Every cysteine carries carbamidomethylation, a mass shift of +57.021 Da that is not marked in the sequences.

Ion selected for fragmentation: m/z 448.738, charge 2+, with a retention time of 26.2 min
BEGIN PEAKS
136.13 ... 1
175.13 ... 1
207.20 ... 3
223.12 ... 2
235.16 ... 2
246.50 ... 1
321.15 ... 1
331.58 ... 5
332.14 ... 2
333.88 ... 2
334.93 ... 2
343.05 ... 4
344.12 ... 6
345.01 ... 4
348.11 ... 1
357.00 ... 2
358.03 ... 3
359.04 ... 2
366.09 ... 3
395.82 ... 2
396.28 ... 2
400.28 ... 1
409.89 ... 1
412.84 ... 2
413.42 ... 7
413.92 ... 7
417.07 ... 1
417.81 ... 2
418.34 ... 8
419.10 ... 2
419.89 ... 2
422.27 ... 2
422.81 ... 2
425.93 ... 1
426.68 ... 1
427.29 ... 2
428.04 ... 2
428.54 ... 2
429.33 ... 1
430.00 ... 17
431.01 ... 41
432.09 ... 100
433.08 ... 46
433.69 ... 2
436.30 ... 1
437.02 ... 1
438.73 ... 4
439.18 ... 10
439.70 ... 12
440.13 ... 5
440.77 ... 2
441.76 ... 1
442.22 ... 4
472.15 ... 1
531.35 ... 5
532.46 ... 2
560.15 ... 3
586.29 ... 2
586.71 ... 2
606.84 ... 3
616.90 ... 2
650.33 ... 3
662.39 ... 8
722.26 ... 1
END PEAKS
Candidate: AYMIKDR [0.90]
Modified residues: none
Calculated mass: 895.4586 Da
Bonds covered: 4 of 6
Residues the ladder does not order: K5-R7
Ions assigned: y3 (418.34), y4 (531.35), y5 (662.39), y6^2+ (413.42), b2 (235.16), b3 (366.09), a2 (207.20), prec-H2O^2+ (439.70), y4 isotope (532.46)

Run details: The specimen is from Arabidopsis thaliana. Sample conditions: strain: Col-0; material: seedlings; time: 12 days growth; extract: Strep-Tactin affinity purification of TST-AGO1 complexes. The proteins underwent trypsin digestion. Instrument used: Orbitrap Fusion. Fragmentation used: CID. Fragments were measured at unit resolution, so match them within 0.5 m/z.